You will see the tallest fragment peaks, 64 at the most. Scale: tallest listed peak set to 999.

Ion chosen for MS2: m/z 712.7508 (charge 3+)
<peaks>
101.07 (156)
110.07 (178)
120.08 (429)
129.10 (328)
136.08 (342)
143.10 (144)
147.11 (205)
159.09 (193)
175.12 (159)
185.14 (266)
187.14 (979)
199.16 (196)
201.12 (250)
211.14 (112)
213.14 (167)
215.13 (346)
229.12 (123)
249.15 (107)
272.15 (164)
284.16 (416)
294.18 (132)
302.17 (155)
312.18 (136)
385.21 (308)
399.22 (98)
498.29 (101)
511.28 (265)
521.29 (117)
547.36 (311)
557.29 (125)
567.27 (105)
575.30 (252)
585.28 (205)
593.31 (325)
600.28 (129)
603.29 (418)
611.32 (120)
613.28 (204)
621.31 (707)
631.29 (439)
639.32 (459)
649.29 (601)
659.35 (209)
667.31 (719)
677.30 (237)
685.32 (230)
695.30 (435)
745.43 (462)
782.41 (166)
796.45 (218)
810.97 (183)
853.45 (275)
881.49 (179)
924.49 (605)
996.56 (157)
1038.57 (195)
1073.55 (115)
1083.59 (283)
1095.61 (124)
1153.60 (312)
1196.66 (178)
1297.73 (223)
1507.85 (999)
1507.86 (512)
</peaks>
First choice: TISTIIPITLSSIHSIGNIR, probability 90%
Modified residues: none
Formula: C95H166N26O29
Monoisotopic mass: 2135.2314 Da
Bonds covered: 8 of 19
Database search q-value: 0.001
Measured neutral mass: 2135.231 Da
Assignments:
* 110.07 = immonium H
* 175.12 = y1
* 187.14 = a2
* 284.16 = b3-H2O
* 302.17 = b3
* 385.21 = b4-H2O
* 498.29 = b5-H2O
* 745.43 = y14-H2O++
* 796.45 = y7
* 810.97 = y15++
* 996.56 = y9
* 1083.59 = y10
* 1297.73 = y12
* 1507.86 = y14

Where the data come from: Digestion was done with trypsin.